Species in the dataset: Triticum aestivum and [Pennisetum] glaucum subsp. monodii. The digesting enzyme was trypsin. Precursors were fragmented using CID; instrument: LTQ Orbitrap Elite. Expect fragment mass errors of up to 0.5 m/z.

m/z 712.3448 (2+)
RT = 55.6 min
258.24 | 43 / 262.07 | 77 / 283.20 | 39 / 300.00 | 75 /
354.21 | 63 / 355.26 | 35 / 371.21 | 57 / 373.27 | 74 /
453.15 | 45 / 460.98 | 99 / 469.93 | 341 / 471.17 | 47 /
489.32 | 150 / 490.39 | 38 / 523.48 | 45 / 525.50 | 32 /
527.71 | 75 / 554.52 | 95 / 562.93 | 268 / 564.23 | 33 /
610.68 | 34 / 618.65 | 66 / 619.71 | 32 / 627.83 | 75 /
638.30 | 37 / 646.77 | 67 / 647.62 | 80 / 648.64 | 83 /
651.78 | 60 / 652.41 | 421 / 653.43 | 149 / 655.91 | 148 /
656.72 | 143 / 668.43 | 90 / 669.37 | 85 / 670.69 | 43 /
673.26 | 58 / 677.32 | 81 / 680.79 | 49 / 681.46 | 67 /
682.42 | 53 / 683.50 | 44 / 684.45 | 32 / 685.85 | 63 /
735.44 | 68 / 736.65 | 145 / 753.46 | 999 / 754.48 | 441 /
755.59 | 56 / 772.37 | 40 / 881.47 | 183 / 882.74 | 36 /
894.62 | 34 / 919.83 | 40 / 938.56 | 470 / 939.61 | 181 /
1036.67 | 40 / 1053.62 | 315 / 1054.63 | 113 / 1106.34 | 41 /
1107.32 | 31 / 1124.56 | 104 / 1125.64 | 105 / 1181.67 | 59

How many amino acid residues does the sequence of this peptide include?
The peptide is 13 residues long.

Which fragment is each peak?
753.46 = y6 | 938.56 = y8 | 754.48 = y6 isotope | 652.41 = y5 | 469.93 = y8++ | 1053.62 = y9 | 562.93 = y10++ | 881.47 = y7 | 939.61 = y8 isotope | 489.32 = y4 | 653.43 = y5 isotope | 655.91 = y12++ | 1054.63 = y9 isotope | 1124.56 = y10 | 460.98 = y8-H2O++ | 262.07 = y2 | 735.44 = y6-H2O | 371.21 = b4 | 772.37 = b8 | 490.39 = y4 isotope

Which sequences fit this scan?
* (ac)-AGEADGKTYQVSR - firm

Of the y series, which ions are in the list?
y2, y4, y5, y6, y7, y8, y9, y10 and y12.

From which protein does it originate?
Soluble inorganic pyrophosphatase (LOC101290593, I3RN54, Triticum aestivum), residues 2 to 14.